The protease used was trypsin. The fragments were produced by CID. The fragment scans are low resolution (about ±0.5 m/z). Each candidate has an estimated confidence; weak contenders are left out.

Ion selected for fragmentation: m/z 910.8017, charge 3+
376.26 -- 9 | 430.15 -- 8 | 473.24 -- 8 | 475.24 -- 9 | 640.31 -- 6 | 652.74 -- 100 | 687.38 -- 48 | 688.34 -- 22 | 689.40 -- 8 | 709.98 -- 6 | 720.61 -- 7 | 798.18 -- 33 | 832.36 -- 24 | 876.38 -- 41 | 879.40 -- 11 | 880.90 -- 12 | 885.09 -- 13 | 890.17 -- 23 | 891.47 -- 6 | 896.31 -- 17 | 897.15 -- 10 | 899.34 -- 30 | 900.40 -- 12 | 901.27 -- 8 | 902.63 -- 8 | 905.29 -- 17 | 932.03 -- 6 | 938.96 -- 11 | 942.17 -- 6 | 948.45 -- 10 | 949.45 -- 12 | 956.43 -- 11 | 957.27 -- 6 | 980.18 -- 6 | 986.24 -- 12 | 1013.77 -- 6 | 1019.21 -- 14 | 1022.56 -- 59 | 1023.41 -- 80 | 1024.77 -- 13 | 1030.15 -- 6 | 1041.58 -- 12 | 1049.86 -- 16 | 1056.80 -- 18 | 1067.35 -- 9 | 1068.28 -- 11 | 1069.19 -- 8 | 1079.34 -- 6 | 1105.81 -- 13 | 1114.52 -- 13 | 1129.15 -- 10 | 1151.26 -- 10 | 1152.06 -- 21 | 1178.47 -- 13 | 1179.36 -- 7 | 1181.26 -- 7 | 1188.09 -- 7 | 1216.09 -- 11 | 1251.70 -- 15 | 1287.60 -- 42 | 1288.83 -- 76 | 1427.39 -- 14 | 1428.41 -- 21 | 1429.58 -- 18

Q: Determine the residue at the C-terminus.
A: That is lysine (K).

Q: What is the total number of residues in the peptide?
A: It contains 19 residues.

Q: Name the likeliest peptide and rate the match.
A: [TMT6plex]-AEGYC[Carbamidomethyl]EELMDTFRPDIVVK[TMT6plex]
Confidence in the match: confident

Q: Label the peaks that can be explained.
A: y1 at 376.26, b2 at 430.15, y2 at 475.24, y9²⁺ at 652.74, y4 at 687.38, y4+i at 688.34, y10²⁺ at 709.98, y12²⁺ at 832.36, y13²⁺ at 896.31, y6 at 899.34, y6+i at 900.40, b15²⁺ at 1022.56, b7 at 1068.28, b7+i at 1069.19, b16²⁺ at 1079.34, y17²⁺ at 1151.26, b18²⁺ at 1178.47, b8 at 1181.26, b10 at 1427.39

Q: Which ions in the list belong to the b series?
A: b2, b7, b8, b10, b15, b16 and b18.

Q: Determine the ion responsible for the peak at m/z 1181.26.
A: Identity of m/z 1181.26: b8 - the first 8 residues (AEGYCEEL), charge 1+.

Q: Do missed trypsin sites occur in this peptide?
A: None.